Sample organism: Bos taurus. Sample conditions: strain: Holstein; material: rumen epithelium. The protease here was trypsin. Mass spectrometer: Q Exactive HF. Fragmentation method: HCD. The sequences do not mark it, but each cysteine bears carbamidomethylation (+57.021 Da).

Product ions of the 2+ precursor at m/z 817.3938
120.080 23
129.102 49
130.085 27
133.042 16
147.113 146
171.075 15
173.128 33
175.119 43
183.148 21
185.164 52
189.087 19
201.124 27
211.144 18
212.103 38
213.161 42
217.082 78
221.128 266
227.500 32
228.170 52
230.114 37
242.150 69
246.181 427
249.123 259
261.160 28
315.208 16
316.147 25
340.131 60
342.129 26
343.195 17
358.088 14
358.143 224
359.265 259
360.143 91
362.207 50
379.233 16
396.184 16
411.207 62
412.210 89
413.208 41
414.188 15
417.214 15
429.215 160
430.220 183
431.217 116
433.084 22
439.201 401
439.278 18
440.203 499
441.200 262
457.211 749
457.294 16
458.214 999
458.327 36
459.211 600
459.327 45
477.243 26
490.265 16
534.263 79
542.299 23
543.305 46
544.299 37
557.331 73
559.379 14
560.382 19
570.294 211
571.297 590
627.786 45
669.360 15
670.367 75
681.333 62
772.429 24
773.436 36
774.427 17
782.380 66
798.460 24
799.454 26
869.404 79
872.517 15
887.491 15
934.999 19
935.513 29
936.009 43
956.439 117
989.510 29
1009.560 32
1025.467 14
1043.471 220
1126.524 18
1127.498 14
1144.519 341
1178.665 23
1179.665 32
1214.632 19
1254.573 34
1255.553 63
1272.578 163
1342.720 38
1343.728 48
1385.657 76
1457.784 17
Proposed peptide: TFLQTSSSTFGGGSTR (very high, 99%)
Formula: C69H108N20O26 | Monoisotopic mass: 1632.7744 Da | Share of listed intensity explained: 21% | Neutral mass: 1632.773 Da
Annotated peaks: 175.119 [y1], 477.243 [y5], 534.263 [y6], 681.333 [y7], 782.380 [y8], 869.404 [y9], 956.439 [y10], 1043.471 [y11], 1144.519 [y12], 1272.578 [y13], 1385.657 [y14], 249.123 [b2], 362.207 [b3], 490.265 [b4], 1025.467 [y11-H2O], 1126.524 [y12-H2O], 1127.498 [y12-NH3], 1255.553 [y13-NH3], 627.786 [y13-H2O++], 1254.573 [b13-NH3], 221.128 [a2], 343.195 [LQT internal], 120.080 [F immonium]